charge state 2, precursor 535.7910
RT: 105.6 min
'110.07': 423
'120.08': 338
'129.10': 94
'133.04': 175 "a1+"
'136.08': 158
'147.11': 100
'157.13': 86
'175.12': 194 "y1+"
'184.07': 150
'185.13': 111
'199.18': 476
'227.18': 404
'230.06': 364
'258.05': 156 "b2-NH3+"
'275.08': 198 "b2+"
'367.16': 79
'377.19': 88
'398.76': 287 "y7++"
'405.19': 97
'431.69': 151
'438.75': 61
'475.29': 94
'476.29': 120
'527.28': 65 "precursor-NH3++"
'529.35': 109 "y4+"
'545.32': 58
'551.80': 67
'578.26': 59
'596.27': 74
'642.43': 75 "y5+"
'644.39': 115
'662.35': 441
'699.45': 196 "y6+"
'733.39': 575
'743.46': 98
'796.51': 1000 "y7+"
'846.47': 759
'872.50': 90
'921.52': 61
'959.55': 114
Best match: C[Carbamidomethyl]NPGLQLLR, 99%
Mods: carbamidomethylation on C1; Chemical formula: C45H79N15O13S; Precursor mass error: -2.6 ppm; Share of listed intensity explained: 29%; Cleavages seen: 5 of 8; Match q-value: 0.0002; Observed mass: 1069.567 Da; Cleavage: one end was not made by the enzyme; Order not fixed by the main ion series: C1-N2, Q6-L8

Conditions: Sample conditions: organism: Gallus gallus; fraction: high-pH fraction 7. enzyme=trypsin. Mass spectrometer Q Exactive, fragmentation HCD.